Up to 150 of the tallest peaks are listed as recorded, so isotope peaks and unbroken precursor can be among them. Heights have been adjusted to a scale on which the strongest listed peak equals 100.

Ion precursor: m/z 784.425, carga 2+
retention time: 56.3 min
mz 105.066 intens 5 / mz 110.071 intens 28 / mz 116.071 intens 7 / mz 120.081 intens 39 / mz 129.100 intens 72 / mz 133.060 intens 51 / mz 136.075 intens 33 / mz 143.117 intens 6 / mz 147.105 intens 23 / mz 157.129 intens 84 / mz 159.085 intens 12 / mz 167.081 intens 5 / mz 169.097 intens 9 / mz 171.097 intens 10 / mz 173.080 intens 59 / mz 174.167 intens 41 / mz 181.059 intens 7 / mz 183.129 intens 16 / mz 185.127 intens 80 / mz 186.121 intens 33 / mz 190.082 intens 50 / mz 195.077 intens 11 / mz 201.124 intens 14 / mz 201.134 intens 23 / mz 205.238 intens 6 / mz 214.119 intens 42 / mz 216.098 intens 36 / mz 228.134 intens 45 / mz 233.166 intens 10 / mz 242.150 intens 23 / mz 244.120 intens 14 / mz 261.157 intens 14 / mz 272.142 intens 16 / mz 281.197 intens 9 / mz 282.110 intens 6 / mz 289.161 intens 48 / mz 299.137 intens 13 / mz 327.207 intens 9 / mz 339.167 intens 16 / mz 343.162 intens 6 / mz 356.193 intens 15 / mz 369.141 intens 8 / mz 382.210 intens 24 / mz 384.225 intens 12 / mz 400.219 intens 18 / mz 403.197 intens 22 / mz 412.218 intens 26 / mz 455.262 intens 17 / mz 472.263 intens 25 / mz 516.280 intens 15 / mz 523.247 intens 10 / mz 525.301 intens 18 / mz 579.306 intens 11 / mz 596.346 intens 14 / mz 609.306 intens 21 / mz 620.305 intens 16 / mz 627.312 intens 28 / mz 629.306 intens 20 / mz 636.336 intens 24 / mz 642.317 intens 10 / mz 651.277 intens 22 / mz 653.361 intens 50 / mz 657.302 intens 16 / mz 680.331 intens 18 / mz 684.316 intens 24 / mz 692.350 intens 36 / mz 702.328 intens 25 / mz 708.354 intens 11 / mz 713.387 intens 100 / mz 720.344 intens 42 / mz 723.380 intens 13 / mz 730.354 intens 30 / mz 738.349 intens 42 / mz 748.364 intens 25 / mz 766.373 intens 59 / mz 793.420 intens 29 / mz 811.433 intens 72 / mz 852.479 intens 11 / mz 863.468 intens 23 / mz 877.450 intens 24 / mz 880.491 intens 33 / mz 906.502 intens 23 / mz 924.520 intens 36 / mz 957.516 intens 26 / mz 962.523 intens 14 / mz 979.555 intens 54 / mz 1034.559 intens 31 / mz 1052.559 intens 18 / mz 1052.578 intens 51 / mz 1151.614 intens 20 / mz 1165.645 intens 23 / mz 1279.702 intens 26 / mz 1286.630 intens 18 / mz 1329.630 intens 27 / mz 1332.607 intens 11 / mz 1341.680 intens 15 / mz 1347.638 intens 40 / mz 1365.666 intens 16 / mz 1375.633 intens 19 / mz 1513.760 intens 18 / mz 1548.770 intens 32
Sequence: ALSQPSNLLQLNVGN - 99%
PTMs: none | Elemental formula: C67H114N20O23 | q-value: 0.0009 | Neutral mass: 1566.835 Da | Termini: one end was not made by the enzyme
Labelled peaks: 185.127 b2+, 811.433 b8+, 1052.578 b10+, 133.060 y1+, 653.361 internal PSNLLQ, 190.082 y2+, 924.520 b9+, 1034.559 b10-H2O+, 793.420 b8-H2O+, 627.312 y6-NH3+, 412.218 internal PSNL, 1279.702 b12+, 382.210 b4-H2O+, 906.502 b9-H2O+, 1165.645 b11+, 403.197 y4+, 1151.614 y11-NH3+, 680.331 b7-H2O+, 525.301 internal PSNLL, 400.219 b4+, 455.262 internal QLNV, 356.193 internal QLN, 516.280 y5+, 299.137 internal PSN, 384.225 internal LNVG

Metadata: The digestion used trypsin.